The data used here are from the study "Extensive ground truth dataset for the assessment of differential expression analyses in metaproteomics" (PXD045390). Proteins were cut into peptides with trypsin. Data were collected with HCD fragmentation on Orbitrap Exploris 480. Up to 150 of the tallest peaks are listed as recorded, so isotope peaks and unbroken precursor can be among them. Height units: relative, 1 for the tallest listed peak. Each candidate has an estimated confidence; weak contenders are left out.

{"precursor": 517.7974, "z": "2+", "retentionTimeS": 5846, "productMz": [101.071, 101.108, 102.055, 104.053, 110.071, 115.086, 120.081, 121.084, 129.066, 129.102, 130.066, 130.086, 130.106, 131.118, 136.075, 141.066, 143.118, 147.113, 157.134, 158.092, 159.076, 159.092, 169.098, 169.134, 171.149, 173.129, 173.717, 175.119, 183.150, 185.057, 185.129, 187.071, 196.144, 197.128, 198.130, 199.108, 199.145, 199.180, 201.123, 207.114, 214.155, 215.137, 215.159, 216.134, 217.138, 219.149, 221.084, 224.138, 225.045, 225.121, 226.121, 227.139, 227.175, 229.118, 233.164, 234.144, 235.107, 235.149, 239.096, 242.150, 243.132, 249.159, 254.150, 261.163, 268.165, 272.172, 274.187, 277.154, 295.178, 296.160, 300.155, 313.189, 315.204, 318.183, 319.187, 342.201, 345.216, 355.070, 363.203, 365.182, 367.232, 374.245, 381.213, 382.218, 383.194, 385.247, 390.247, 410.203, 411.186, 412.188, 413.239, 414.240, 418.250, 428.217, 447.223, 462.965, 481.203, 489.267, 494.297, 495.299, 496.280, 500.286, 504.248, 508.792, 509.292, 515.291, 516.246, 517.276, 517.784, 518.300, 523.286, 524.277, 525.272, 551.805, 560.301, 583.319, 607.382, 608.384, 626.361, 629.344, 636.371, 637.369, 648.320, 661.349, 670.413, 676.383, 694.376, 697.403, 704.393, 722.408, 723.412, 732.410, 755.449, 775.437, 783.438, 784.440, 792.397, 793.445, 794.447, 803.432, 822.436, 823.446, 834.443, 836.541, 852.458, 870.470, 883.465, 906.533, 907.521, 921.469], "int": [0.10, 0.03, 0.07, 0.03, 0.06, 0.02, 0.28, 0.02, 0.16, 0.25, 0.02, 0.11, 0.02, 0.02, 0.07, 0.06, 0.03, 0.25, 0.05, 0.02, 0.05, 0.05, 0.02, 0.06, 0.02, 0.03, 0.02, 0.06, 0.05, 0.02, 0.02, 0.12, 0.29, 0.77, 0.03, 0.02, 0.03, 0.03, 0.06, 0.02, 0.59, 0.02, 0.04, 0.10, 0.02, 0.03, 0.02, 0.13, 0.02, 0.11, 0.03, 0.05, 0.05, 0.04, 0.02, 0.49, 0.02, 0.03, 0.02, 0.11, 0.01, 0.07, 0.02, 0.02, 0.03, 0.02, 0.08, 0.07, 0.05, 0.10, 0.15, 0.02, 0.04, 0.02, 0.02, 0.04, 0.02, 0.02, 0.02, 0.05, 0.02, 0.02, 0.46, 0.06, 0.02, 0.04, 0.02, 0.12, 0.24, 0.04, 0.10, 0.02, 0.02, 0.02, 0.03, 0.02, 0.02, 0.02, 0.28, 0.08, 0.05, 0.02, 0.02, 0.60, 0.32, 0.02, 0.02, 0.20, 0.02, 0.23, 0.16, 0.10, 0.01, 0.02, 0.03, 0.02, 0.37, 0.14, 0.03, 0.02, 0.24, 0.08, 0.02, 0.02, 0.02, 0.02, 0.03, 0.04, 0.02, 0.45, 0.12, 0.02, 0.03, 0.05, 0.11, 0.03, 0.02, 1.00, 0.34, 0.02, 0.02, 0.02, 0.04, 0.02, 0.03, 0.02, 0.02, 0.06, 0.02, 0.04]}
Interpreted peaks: a_1 (101.071); imm. K (101.108); imm. F (120.081); imm. F 13C (121.084); y_1-H2O (129.102); y_1-NH3 (130.086); y_1-H2O 13C (130.106); y_1 (147.113); internal IA-CO (157.134); internal AD-CO (159.076); internal IA (185.129); internal AD (187.071); internal LL-CO (199.180); internal DL-CO (201.123); internal FS-CO (207.114); a_2 (214.155); a_2 13C (215.159); y_2-H2O (216.134); y_2-H2O 13C (217.138); b_2-H2O (224.138); b_2-NH3 (225.121); internal LL (227.175); internal DL (229.118); y_2 (234.144); internal FS (235.107); y_2 13C (235.149); b_2 (242.150); b_3-H2O (295.178); b_3-NH3 (296.160); internal IAD (300.155); b_3 (313.189); internal DLL (342.201); y_3-H2O (363.203); internal LLF (374.245); y_3 (381.213); y_3 13C (382.218); b_4-H2O (410.203); b_4-NH3 (411.186); b_4-NH3 13C (412.188); internal IADL (413.239); internal IADL 13C (414.240); b_4 (428.217); internal DLLF (489.267); y_4 (494.297); y_4 13C (495.299); precursor-H2O²⁺ (508.792); precursor-H2O²⁺ 13C (509.292); b_5-H2O (523.286); y_5 (607.382); y_5 13C (608.384); b_6-H2O (636.371); b_6-H2O 13C (637.369); y_6-H2O (704.393); y_6 (722.408); y_6 13C (723.412); y_7-H2O (775.437); b_7-H2O (783.438); b_7-H2O 13C (784.440); y_7 (793.445); y_7 13C (794.447); b_8-H2O (870.470); y_8 (906.533)
First choice: QIADLLFSK [0.99]
Mods: none
Formula: C48H79N11O14
Calculated monoisotopic mass: 1033.5808 Da
Matched intensity: 69%
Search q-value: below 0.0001
Stretches of unproven order: none